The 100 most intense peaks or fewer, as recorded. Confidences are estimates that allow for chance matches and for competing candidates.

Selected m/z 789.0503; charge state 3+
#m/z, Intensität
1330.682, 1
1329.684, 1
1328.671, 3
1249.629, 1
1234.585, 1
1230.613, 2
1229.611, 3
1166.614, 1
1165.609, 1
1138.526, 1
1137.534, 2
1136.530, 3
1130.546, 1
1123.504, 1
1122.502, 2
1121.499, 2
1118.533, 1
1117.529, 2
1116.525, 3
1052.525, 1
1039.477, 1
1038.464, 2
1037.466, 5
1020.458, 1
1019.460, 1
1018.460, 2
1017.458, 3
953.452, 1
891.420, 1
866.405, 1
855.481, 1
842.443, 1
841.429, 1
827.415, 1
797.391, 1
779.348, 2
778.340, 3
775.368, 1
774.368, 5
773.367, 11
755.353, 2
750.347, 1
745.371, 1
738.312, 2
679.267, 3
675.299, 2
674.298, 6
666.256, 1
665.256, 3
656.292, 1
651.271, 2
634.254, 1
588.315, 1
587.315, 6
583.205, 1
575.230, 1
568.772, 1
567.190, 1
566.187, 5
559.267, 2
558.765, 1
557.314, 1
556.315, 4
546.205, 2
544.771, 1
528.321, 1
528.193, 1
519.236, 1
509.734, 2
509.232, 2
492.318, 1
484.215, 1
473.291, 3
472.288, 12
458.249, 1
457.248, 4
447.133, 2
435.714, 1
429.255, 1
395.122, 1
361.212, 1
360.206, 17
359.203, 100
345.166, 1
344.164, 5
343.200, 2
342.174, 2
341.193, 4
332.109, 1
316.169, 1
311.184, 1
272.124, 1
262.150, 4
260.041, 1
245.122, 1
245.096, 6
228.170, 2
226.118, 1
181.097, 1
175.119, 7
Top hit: VKDSEDVPM(ox)VLVGNKC(triox)DLPSR
Probability: 75%
Runners-up: VKDSEDVP(ox)MVLVGNKC(triox)DLPSR, 15%
The peaks do not settle the modification site.
Neutral mass: 2364.129 Da
Ion assignments for the leading candidate:
175.119 → y1
262.150 → y2
359.203 → y3
472.288 → y4
587.315 → y5
738.312 → y6
866.405 → y7
1037.466 → y9
519.236 → y9^2+
1136.530 → y10
568.772 → y10^2+
1249.629 → y11
228.170 → b2
343.200 → b3
559.267 → b5
674.298 → b6
773.367 → b7
435.714 → b8^2+
1017.458 → b9
509.232 → b9^2+
1116.525 → b10
558.765 → b10^2+
1229.611 → b11
1328.671 → b12
245.122 → y2-17
341.193 → y3-18
342.174 → y3-17
656.292 → b6-18
755.353 → b7-18
953.452 → b9-64
1052.525 → b10-64
1165.609 → b11-64
745.371 → a7
245.096 → PM(ox) internal
332.109 → DSE internal
344.164 → VPM(ox) internal
395.122 → KC(triox)D internal
447.133 → DSED internal
457.248 → PM(ox)VL internal
556.315 → PM(ox)VLV internal
345.166 → VPM(ox) internal isotope
360.206 → y3 isotope
361.212 → y3 2nd isotope
458.249 → PM(ox)VL internal isotope
473.291 → y4 isotope
509.734 → b9^2+ isotope
557.314 → PM(ox)VLV internal isotope
588.315 → y5 isotope
675.299 → b6 isotope
774.368 → b7 isotope
775.368 → b7 2nd isotope
1018.460 → b9 isotope
1019.460 → b9 2nd isotope
1020.458 → b9 3rd isotope
1038.464 → y9 isotope
1117.529 → b10 isotope
1118.533 → b10 2nd isotope
1137.534 → y10 isotope
1166.614 → b11-64 isotope
1230.613 → b11 isotope
1329.684 → b12 isotope
1330.682 → b12 2nd isotope

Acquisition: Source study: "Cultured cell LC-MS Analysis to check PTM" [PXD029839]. Species: Homo sapiens. Conditions of this sample: strain: HEK293T; material: gel band of immunoprecipitated GFP-KRAS4B; genotype: GFP-KRAS4B plus Strep-AIMP2-DX2 overexpression; treatment: MG-132; extract: anti-GFP immunoprecipitation, in-gel trypsin digest. Proteolysis was carried out with trypsin. Fragmentation was carried out by HCD, with LTQ Orbitrap Velos as the instrument.